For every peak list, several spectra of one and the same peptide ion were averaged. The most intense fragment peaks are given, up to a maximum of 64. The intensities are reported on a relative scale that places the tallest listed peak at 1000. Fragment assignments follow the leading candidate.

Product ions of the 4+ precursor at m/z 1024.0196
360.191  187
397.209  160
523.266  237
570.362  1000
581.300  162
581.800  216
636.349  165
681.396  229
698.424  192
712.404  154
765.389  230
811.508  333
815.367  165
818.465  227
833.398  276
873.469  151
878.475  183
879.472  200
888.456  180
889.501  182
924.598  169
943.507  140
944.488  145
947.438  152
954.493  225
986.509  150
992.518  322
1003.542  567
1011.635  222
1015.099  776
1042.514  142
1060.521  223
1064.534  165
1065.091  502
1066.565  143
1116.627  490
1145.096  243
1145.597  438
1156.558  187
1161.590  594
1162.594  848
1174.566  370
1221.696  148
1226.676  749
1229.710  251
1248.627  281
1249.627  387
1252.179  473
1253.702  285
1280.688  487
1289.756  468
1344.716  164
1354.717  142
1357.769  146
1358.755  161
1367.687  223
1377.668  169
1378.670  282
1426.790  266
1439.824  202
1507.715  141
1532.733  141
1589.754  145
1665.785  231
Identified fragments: y5 = 570.36, y6 = 698.42, y7 = 811.51, y8 = 924.60, y9 = 1011.64, y26^2 = 1354.72, b10 = 833.40, b12 = 947.44, b13 = 1060.52, b15 = 1174.57, b19 = 1532.73, b20 = 1589.75, y6-NH3 = 681.40, y13-NH3^2 = 712.40, b13-H2O = 1042.51, b15-H2O = 1156.56
Candidate peptides:
- FGGFGGPGGVGGLGGPGGFGPGGYPGGIHEVSVN(+0.98)QSLLQPLNVK - 0.90
Formula: C186H278N50O55
Monoisotopic mass: 4092.0494 Da

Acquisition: The sample material stems from Escherichia coli. The fragmentation method was HCD.